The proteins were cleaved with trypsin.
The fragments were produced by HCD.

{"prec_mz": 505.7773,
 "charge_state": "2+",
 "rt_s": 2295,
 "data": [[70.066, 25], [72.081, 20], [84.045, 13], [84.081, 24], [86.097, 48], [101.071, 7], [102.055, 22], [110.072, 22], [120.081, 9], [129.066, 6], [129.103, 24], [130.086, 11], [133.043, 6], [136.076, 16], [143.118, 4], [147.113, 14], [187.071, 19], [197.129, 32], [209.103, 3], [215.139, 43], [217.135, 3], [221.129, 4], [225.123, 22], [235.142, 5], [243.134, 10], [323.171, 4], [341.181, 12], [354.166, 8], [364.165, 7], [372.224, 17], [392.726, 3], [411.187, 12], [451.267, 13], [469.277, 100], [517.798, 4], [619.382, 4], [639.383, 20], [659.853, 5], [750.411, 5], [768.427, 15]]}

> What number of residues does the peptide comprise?
It contains 10 residues.

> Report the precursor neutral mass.
1009.540 Da [(m/z − 1.00728) × 2].

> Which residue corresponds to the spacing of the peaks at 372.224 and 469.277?
The gap equals 97.053 and corresponds to proline (P), which has a residue mass of 97.053.

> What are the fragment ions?
* 147.11 = y1
* 372.22 = y4
* 469.28 = y5
* 235.14 = y5(2+)
* 639.38 = y7
* 768.43 = y8
* 243.13 = b2
* 129.10 = y1-H2O
* 130.09 = y1-NH3
* 750.41 = y8-H2O
* 225.12 = b2-H2O
* 354.17 = b3-H2O
* 411.19 = b4-H2O
* 102.06 = a1
* 215.14 = a2
* 101.07 = internal-GA-CO
* 129.07 = internal-GA
* 187.07 = internal-EG
* 323.17 = internal-PPGA
* 70.07 = immonium P
* 84.05 = immonium E-H2O
* 84.08 = immonium K-NH3
* 86.10 = immonium L/I

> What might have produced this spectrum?
ELEGLPPGAK (probable)

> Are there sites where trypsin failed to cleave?
No.